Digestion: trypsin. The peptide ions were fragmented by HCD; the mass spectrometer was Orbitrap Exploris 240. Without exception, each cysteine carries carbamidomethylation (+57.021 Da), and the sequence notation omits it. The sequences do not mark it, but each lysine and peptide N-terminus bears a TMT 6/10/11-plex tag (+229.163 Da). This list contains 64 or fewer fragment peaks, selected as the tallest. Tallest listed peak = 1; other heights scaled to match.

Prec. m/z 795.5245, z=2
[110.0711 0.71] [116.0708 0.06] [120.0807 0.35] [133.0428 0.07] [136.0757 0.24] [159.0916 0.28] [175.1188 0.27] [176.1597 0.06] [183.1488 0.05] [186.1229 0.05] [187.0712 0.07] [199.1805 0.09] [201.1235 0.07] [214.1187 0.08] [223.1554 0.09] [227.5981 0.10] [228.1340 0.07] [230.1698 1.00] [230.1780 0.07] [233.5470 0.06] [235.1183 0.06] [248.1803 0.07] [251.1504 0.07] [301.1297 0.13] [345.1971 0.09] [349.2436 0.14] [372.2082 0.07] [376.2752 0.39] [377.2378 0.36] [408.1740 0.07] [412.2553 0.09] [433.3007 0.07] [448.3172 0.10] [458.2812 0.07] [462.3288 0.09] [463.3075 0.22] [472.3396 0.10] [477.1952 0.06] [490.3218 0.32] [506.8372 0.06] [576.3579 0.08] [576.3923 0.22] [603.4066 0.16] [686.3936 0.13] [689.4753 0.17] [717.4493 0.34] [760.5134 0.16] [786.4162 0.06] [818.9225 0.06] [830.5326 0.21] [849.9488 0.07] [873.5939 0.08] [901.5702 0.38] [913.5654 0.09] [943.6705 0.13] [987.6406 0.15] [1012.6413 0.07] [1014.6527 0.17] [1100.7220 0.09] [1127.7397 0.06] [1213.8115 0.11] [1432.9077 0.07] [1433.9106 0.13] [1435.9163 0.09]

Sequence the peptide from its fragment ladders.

The precursor at m/z 795.5245 with charge 2+ has a neutral mass of 1589.034 Da.

We read the y series from the C-terminus, starting from water plus a proton (19.018):
y1 376.2752: +357.2574 = K(+229.16)
y2 463.3075: +87.0323 = S
y3 576.3923: +113.0848 = L/I
y4 689.4753: +113.0830 = L/I
y5 760.5134: +71.0381 = A
y6 873.5939: +113.0805 = L/I
y7 987.6406: +114.0467 = N
y8 1100.7220: +113.0814 = L/I
y9 1213.8115: +113.0895 = L/I
Interval from the last y ion to the full peptide (MH+): 376.23 = F with the terminal +229.16

b series, read from the N-terminus, starting from a proton (1.007):
b1 377.2378: +376.2305 = F with the terminal +229.16
b2 490.3218: +113.0840 = L/I
b3 603.4066: +113.0848 = L/I
b4 717.4493: +114.0427 = N
b5 830.5326: +113.0833 = L/I
b6 901.5702: +71.0376 = A
b7 1014.6527: +113.0825 = L/I
b8 1127.7397: +113.0870 = L/I
Between the last b ion and the whole peptide (MH+ - H2O): 444.29 = a gap that may be K(+229.16) + S (this step gives no order)

Peptide match FLLNLAIISK; calc. mass 1589.032 Da. The ladders do not distinguish L from I.

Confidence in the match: 0.99
Peaks accounted for: immonium F at 120.0807; IS internal at 201.1235; LN internal at 228.1340; intact tag at 230.1698; a1 at 349.2436; y1 at 376.2752; b1 at 377.2378; LNLA internal at 412.2553; a2 at 462.3288; y2 at 463.3075; b2 at 490.3218; y3 at 576.3923; b3 at 603.4066; y4 at 689.4753; b4 at 717.4493; y5 at 760.5134; b5 at 830.5326; y6 at 873.5939; b6 at 901.5702; y7 at 987.6406; b7 at 1014.6527; y8 at 1100.7220; b8 at 1127.7397; y9 at 1213.8115